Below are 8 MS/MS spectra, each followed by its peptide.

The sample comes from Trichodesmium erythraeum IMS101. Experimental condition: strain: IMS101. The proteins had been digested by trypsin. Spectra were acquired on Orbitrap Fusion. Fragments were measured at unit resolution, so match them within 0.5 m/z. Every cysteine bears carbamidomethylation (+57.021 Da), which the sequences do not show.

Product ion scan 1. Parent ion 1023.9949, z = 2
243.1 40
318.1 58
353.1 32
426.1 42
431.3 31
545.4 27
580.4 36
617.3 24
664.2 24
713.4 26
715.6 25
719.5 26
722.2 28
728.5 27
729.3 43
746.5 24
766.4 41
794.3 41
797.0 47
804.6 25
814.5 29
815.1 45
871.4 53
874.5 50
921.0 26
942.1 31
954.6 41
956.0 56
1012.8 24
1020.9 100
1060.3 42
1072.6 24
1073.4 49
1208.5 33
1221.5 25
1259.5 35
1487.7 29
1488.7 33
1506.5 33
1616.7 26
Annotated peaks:
* 243.1 = b2-18
* 794.3 = y14^2
* 874.5 = y8
* 1073.4 = y10
* 1259.5 = y11
Best match: YPVTQAQWQAVMGNNPSR
Conf.: very likely
Not ruled out: none found
Mass error: +0.5 ppm

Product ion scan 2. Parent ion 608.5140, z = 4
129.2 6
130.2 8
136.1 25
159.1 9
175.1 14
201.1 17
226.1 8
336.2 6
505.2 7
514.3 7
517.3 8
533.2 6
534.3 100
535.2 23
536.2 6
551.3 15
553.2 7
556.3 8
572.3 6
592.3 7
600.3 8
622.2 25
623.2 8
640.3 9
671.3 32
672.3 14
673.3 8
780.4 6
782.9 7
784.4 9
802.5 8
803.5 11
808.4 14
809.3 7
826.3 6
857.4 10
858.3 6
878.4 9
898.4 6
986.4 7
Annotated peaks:
* 136.1 = Y immonium
* 159.1 = W immonium
* 175.1 = y1
* 226.1 = b2-18
* 336.2 = y5^2
* 514.3 = y8^2
* 517.3 = y4-17
* 534.3 = y4
* 535.2 = y4+i
* 551.3 = b5-18
* 600.3 = y10^2
* 622.2 = b6-18
* 640.3 = b6
* 671.3 = y5
* 672.3 = y5+i
* 784.4 = y6
* 803.5 = y13^2
* 808.4 = b7-18
* 826.3 = b7
* 898.4 = y7
Best match: ENTSHAWYNEGDENIHPFDR
Conf.: very likely
Not ruled out: none found
Mass error: +0.3 ppm

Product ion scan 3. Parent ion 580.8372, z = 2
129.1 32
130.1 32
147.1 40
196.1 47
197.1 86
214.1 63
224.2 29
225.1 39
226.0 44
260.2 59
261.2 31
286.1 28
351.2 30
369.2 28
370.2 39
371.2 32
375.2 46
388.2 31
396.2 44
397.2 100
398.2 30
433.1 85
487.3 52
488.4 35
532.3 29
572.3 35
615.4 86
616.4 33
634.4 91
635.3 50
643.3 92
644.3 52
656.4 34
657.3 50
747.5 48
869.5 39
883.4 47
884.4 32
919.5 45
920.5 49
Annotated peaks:
* 129.1 = y1-18
* 147.1 = y1
* 214.1 = a2
* 224.2 = b2-18
* 225.1 = b2-17
* 260.2 = y2
* 388.2 = y3
* 396.2 = b4-18
* 397.2 = b4-17
* 398.2 = b4-17+i
* 487.3 = y4
* 634.4 = y5
* 635.3 = y5+i
* 656.4 = b6-18
* 747.5 = y6
* 919.5 = y8
Best match: QLGDIFVQLK
Conf.: near certain
Not ruled out: none found
Mass error: -0.2 ppm

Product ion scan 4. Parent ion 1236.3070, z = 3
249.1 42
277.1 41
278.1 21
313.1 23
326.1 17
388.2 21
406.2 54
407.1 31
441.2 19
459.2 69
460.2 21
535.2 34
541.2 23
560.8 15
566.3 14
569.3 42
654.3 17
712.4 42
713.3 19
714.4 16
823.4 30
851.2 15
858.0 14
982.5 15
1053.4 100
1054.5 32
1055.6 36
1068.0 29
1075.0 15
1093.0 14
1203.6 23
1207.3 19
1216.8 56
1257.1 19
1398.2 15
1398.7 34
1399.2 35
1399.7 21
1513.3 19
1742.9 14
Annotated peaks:
* 249.1 = a2
* 277.1 = b2
* 388.2 = b3-18
* 406.2 = b3
* 441.2 = y4-18
* 459.2 = y4
* 460.2 = y4+i
* 541.2 = y5-17 or a4
* 569.3 = b4
* 654.3 = a5
* 712.4 = y7
* 713.3 = y7+i
* 823.4 = y8-18
* 1053.4 = y10
* 1054.5 = y10+i
* 1257.1 = y23^2
* 1398.7 = y26^2
* 1513.3 = y28^2
Best match: YIEYIETPEGPGLLLRPVTEFHVPDEPGVPSQK
Conf.: very likely
Not ruled out: none found
Mass error: +1.7 ppm

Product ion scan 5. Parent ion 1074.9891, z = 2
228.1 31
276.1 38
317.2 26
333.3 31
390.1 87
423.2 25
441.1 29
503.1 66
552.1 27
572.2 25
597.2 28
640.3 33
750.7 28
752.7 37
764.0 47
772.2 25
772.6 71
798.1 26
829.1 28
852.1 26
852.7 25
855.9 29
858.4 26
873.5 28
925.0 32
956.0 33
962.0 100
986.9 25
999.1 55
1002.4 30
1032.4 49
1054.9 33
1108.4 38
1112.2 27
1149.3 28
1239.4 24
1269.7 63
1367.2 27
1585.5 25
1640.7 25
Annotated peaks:
* 276.1 = b2
* 333.3 = y3
* 390.1 = b3
* 503.1 = b4
* 572.2 = b5-18
* 772.6 = y7
* 873.5 = y8
* 1002.4 = y9
Best match: CDNLSVNNTEETPDNLVSK
Conf.: very likely
Not ruled out: none found
Mass error: -0.2 ppm

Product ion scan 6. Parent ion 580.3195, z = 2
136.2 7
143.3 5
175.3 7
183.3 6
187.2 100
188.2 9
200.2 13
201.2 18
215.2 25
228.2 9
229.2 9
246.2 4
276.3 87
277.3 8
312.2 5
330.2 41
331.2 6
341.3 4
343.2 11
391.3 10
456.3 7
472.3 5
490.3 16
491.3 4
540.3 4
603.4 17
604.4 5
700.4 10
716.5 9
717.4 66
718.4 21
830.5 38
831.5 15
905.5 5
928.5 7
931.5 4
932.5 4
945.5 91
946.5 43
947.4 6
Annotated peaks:
* 175.3 = y1
* 187.2 = a2
* 215.2 = b2
* 276.3 = y2
* 312.2 = b3-18
* 330.2 = b3
* 391.3 = y3
* 472.3 = y4-18
* 490.3 = y4
* 491.3 = y4+i
* 540.3 = b5-17
* 603.4 = y5
* 604.4 = y5+i
* 700.4 = y6-17
* 717.4 = y6
* 718.4 = y6+i
* 830.5 = y7
* 831.5 = y7+i
* 928.5 = y8-17
* 945.5 = y8
* 946.5 = y8+i
Best match: TLDINLVDTR
Conf.: near certain
Not ruled out: none found
Mass error: -0.0 ppm

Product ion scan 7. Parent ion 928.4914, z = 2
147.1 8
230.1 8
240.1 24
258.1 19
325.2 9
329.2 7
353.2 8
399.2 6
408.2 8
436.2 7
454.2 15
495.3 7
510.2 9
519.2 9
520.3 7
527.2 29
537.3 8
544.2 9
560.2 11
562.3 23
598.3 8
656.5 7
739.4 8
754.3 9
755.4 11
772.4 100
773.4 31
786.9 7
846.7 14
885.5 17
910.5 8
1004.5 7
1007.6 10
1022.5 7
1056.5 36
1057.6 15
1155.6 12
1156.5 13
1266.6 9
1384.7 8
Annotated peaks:
* 147.1 = y1
* 230.1 = a2
* 240.1 = b2-18
* 258.1 = b2
* 353.2 = b3-18
* 454.2 = b4-18
* 544.2 = y5-18
* 562.3 = y5
* 754.3 = y7-18
* 755.4 = y7-17
* 772.4 = y7
* 773.4 = y7+i
* 885.5 = y8
* 1056.5 = y10
* 1057.6 = y10+i
* 1155.6 = y11
* 1266.6 = y12-17
* 1384.7 = y13
Best match: EQLTTQVGNIPLSNDVK
Conf.: near certain
Not ruled out: none found
Mass error: -0.2 ppm

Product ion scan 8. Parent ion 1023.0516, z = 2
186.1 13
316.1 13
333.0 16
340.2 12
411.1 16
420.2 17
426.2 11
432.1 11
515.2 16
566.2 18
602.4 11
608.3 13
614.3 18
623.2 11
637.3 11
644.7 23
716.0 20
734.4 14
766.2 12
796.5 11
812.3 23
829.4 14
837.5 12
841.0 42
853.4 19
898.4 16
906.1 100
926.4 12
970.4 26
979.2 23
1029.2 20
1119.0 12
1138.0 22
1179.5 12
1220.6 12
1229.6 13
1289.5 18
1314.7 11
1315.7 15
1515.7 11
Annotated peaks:
* 316.1 = b3-17
* 333.0 = b3
* 432.1 = b4
* 566.2 = y12^2
* 614.3 = b6-18 or y13^2
* 796.5 = y8-18
* 898.4 = b9-17
* 1314.7 = y14
Best match: M[Oxidation]ANVVTVSPGTGTIGVVALDK
Conf.: very likely
Not ruled out: none found
Mass error: +0.6 ppm